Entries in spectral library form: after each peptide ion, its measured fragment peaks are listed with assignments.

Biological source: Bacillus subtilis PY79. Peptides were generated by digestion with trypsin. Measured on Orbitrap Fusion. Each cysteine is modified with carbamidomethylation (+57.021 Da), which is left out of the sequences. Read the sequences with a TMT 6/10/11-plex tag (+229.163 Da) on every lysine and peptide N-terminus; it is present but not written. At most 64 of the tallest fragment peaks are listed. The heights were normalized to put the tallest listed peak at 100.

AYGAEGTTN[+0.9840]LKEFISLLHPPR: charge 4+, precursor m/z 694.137
102.055 6 imm E
110.071 27 imm H
120.081 19 imm F
136.076 7 imm Y
150.091 5
150.115 8
159.092 4
175.119 13 y(1)
176.160 5
178.232 11
179.118 4
185.092 5 TT-H2O internal
201.124 6 IS internal
203.103 5 TT internal
230.171 41 intact tag
231.098 5
248.181 46
259.267 100
301.208 4 b(1)
352.199 8 y(3)-NH3
355.175 4
369.226 38 y(3)
376.277 23
464.276 6 b(2)
473.331 4
488.313 4
506.285 24 y(4)
521.294 18 b(3)
586.380 4 N[+0.9840]LK internal
592.332 24 b(4)
619.370 12 y(5)
630.425 10
640.846 4
641.350 11
653.843 5
654.341 11
660.396 8
662.351 22
662.853 69
715.419 6 N[+0.9840]LKE internal
721.376 18 b(5)
778.397 17 b(6)
819.487 23 y(7)
848.459 7
879.445 7 b(7)
932.569 8 y(8)
978.531 6
1024.617 11
1055.607 6
1095.526 16 b(9)
1166.568 13
1167.683 13
1388.494 15
1410.787 8
1494.848 8
1680.028 21
1694.906 12 b(12)
1722.979 6
1795.055 7
1841.973 24 b(13)
1896.110 12
2024.077 26 b(15)-H2O
2042.085 23 b(15)
2138.173 14
Confidence: fairly high, 95%